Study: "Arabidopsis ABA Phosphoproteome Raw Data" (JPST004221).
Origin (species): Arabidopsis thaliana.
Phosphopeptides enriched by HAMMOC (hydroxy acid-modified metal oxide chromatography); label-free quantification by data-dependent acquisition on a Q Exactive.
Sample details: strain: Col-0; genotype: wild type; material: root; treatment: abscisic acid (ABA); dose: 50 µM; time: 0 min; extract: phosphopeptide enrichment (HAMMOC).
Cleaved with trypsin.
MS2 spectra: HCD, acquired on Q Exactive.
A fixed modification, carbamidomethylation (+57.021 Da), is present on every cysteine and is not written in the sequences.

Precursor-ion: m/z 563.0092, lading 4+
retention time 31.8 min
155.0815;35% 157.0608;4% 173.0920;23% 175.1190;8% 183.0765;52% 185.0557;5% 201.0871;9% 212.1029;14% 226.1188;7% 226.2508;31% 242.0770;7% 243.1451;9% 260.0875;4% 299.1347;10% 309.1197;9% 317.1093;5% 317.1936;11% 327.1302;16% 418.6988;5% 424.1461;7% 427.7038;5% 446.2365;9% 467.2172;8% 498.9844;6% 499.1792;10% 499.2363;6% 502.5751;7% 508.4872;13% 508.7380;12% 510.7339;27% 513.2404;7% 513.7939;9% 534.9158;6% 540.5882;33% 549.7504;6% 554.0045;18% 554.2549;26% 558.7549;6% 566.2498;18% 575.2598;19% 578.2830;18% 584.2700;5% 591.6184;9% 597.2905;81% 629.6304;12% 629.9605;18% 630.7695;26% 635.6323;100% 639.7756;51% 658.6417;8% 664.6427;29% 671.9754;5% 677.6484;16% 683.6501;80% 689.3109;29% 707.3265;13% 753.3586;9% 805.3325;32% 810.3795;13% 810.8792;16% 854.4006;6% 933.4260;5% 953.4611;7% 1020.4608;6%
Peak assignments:
- y(1) +R, 175.1190
- y(3) +AA, 317.1936
- y(4) +E, 446.2365
- y(7) +DDE, 805.3325
- y(8) +K, 933.4260
- y(8)^2, 467.2172
- y(9) +S, 1020.4608
- y(9)^2, 510.7339
- y(10)^2 +E, 575.2598
- y(11)^2 +E, 639.7756
- y(12)^2 +V, 689.3109
- y(13)^2 +K, 753.3586
- y(13)^3, 502.5751
- y(14)^2 +N, 810.3795
- y(14)^3, 540.5882
- y(15)^3 +I, 578.2830
- y(16)^3 +G, 597.2905
- y(17)^3 +D, 635.6323
- y(18)^3 +S, 664.6427
- y(19)^3 +G, 683.6501
- y(20)^3 +A, 707.3265
- b(2) +EA, 201.0871
- y(10)-18^2, 566.2498
- y(11)-18^2, 630.7695
- b(2)-18, 183.0765
- b(4)-18, 327.1302
- b(6)-18, 499.1792
- b(9)-18, 854.4006
- b(9)-18^2, 427.7038
- b(10)-18, 953.4611
- a(2), 173.0920
- p-17^4, 558.7549
- int. GSD-18, 242.0770
- int. NK, 243.1451
- int. GSD, 260.0875
- int. GSDG, 317.1093
- y(14)^2+i, 810.8792
Sequence: EAGSDGINKVEESKDDEEAAR
Confidence: 99%
Alternative assignments: none close
Mods: none
Molecular formula: C89H145N27O41
Share of listed intensity explained: 73%
Cleavages seen: 17 of 20
Observed mass: 2248.008 Da
Order not fixed by the main ion series: D15-E17